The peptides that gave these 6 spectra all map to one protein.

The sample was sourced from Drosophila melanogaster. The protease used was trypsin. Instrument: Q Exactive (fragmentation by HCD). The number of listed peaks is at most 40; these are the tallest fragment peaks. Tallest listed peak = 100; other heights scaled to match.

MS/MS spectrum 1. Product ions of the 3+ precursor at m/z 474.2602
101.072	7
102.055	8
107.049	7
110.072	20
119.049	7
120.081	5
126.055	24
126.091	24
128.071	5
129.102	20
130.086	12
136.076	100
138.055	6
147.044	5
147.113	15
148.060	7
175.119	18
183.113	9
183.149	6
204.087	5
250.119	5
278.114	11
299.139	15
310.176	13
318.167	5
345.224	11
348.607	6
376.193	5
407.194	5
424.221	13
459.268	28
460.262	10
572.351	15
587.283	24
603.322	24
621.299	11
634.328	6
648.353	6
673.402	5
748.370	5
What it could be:
#1 PLHGTQNTINK[+42.0106]R | 99%
Explained peaks: 459.268 [y3], 126.091 [immonium K(ac)-NH3], 110.072 [immonium H], 175.119 [y1], 572.351 [y4], 345.224 [y2], 101.072 [immonium Q], 183.149 [a2], 634.328 [b6], 748.370 [b7], 673.402 [y5]

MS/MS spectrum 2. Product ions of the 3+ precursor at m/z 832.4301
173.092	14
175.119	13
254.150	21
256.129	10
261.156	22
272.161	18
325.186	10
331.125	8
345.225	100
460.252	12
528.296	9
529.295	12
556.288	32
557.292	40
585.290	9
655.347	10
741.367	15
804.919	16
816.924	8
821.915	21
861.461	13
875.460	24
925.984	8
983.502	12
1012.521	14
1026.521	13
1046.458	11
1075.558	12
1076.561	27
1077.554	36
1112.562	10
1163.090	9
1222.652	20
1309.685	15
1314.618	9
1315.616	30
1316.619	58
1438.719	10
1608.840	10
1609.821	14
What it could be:
#1 AVTATSNEIK[+42.0106]ESPLHGTQNTINK | 99%
Explained peaks: 875.460 [y8], 261.156 [y2], 254.150 [b3-H2O], 1222.652 [y11], 272.161 [b3], 804.919 [y14^2], 1309.685 [y12], 1012.521 [y9], 1026.521 [y18^2], 861.461 [y15^2], 1438.719 [y13], 1608.840 [y14], 655.347 [y12^2], 325.186 [b4-H2O], 1112.562 [y20^2], 1163.090 [y21^2], 585.290 [b11-NH3^2], 331.125 [int(SNE)], 925.984 [y16^2]

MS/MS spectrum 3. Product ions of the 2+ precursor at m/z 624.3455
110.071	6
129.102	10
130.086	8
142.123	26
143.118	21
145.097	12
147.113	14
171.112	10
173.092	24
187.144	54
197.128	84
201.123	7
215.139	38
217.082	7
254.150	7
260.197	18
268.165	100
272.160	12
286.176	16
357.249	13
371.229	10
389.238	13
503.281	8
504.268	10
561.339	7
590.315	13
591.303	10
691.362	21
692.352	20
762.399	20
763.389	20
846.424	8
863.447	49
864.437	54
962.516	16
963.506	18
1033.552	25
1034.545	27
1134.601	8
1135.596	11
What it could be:
#1 ITAVTATSNEIK | 99%
Explained peaks: 268.165 [b3-H2O], 197.128 [b2-H2O], 187.144 [a2], 863.447 [y8], 215.139 [b2], 1033.552 [y10], 173.092 [int(TA)], 691.362 [y6], 143.118 [int(AV-CO)], 762.399 [y7], 260.197 [y2], 286.176 [b3], 962.516 [y9], 147.113 [y1], 590.315 [y5], 389.238 [y3], 145.097 [int(TA-CO)], 272.160 [int(TAV)], 1135.596 [y11+i], 371.229 [y3-H2O], 129.102 [y1-H2O], 171.112 [int(AV)], 1134.601 [y11], 846.424 [y8-NH3], 130.086 [y1-NH3], 503.281 [y4], 254.150 [int(TAV-H2O)], 201.123 [int(VT)]

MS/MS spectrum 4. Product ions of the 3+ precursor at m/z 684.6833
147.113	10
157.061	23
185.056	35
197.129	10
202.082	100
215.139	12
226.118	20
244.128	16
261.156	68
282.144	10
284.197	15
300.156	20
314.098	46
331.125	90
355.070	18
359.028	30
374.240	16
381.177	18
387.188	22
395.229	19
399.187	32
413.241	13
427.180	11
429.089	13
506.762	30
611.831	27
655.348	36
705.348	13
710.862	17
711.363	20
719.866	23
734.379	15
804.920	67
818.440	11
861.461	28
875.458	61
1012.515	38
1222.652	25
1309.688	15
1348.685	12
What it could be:
#1 SNEIK[+42.0106]ESPLHGTQNTINK | 99%
Explained peaks: 202.082 [b2], 331.125 [b3], 261.156 [y2], 804.920 [y14^2], 875.458 [y8], 314.098 [b3-NH3], 1012.515 [y9], 655.348 [y12^2], 185.056 [b2-NH3], 506.762 [y9^2], 861.461 [y15^2], 611.831 [y11^2], 1222.652 [y11], 719.866 [y13^2], 387.188 [int(K[+42.0106]ES)], 300.156 [int(K[+42.0106]E)], 711.363 [y13-H2O^2+i], 395.229 [int(EIK[+42.0106]-H2O)], 710.862 [y13-H2O^2], 374.240 [y3], 244.128 [y2-NH3], 284.197 [int(IK[+42.0106])], 1309.688 [y12], 413.241 [int(EIK[+42.0106])], 215.139 [int(TI)], 818.440 [y7], 427.180 [b4-NH3], 147.113 [y1], 197.129 [int(TI-H2O)], 282.144 [int(K[+42.0106]E-H2O)]

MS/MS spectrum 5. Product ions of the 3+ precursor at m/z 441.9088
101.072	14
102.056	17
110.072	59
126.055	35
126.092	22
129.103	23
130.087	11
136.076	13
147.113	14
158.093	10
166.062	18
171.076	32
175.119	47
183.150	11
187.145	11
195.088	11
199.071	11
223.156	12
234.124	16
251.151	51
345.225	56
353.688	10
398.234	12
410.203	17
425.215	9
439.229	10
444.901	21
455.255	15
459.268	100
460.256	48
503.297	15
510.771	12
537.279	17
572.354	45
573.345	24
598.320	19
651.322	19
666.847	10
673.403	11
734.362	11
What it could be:
#1 LHGTQNTINK[+42.0106]R | 99%
Explained peaks: 459.268 [y3], 110.072 [immonium H], 345.225 [y2], 251.151 [b2], 175.119 [y1], 572.354 [y4], 126.092 [immonium K(ac)-NH3], 651.322 [b6], 537.279 [b5], 101.072 [immonium Q], 223.156 [a2], 195.088 [int(HG)], 673.403 [y5], 734.362 [b7-H2O], 158.093 [y1-NH3]

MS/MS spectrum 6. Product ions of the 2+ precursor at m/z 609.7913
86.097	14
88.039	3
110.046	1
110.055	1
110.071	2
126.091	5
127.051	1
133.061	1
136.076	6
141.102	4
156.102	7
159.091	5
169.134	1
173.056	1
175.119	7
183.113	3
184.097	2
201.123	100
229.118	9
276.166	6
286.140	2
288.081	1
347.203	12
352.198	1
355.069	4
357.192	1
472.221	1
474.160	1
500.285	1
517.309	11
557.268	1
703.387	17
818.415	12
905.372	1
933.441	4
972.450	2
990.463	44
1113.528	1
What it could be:
#1 DIGDDWK[+42.0106]ATR | 99%
Explained peaks: 201.123 [a2], 990.463 [y8], 703.387 [y5], 86.097 [immonium L/I], 347.203 [y3], 818.415 [y6], 517.309 [y4], 229.118 [b2], 175.119 [y1], 276.166 [y2], 126.091 [immonium K(ac)-NH3], 159.091 [immonium W], 933.441 [y7], 88.039 [a1], 286.140 [b3], 972.450 [y8-H2O], 357.192 [int(WK[+42.0106])], 352.198 [y5^2], 288.081 [int(GDD)], 173.056 [int(GD)], 500.285 [y4-NH3], 472.221 [int(DWK[+42.0106])], 474.160 [int(GDDW)]

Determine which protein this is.
Avidin (AVD, P02701, Gallus gallus).

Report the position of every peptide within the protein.
ITAVTATSNEIK (58-69), AVTATSNEIKESPLHGTQNTINK (60-82), SNEIKESPLHGTQNTINK (65-82), PLHGTQNTINKR (72-83), LHGTQNTINKR (73-83), DIGDDWKATR (129-138).

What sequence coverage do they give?
36/152 residues (24%).